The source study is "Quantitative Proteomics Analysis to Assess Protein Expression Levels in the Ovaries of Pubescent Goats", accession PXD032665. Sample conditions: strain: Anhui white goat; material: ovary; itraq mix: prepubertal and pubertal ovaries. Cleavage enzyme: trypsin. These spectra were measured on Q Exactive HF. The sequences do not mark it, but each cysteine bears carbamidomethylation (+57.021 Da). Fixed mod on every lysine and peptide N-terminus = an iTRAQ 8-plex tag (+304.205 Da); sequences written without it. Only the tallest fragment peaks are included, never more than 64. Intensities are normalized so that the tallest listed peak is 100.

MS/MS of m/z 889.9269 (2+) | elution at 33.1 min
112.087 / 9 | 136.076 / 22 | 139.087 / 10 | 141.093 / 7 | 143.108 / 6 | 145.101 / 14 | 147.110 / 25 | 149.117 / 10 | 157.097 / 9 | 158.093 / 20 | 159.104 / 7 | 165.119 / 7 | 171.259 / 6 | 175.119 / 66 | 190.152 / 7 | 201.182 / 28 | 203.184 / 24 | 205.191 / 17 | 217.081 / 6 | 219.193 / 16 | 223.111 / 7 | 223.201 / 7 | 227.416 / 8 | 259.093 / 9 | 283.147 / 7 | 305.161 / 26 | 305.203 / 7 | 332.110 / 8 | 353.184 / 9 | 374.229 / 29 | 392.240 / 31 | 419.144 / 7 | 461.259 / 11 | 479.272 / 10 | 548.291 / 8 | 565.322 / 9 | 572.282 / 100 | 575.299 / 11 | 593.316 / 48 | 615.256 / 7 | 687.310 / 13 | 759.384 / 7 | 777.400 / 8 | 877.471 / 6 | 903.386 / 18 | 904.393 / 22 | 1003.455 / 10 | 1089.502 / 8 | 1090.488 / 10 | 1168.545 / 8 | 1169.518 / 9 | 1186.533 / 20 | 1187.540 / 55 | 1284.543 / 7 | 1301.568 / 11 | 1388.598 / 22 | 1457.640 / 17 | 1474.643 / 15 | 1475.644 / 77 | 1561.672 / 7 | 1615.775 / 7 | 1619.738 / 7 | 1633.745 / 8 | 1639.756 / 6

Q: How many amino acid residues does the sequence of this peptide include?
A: 13 residues in total.

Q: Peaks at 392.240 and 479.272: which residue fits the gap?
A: Taking the difference yields 87.032, in agreement with serine (S), residue mass 87.032.

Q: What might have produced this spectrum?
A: SSNPSVSEDSYFR - 0.99

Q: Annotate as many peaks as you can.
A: {"y1 +R": 175.12, "y4 +SYF": 572.28, "y5 +D": 687.31, "y7 +SE": 903.39, "y9 +SV": 1089.50, "y10 +P": 1186.53, "b1 +S": 392.24, "b2 +S": 479.27, "b3 +N": 593.32, "b5 +PS": 777.40, "y1-NH3": 158.09, "y2-NH3": 305.16, "y10-H2O": 1168.55, "y10-NH3": 1169.52, "b2-H2O": 461.26, "b3-H2O": 575.30, "b5-H2O": 759.38, "a3": 565.32, "internal-SE": 217.08, "internal-SED": 332.11, "internal-PSVSED": 615.26, "imm R-NH3": 112.09, "imm Y": 136.08}

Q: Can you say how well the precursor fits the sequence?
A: From the calculated m/z, 889.9286, an error of -1.9 ppm follows.

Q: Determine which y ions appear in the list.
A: y1, y4, y5, y7, y9 and y10.

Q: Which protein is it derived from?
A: SURP and G-patch domain containing 2 (SUGP2, A0A452DM17), residues 91 to 103.

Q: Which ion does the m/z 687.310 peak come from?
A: What appears at m/z 687.310 is y5, namely the last 5 residues (DSYFR), charge 1+.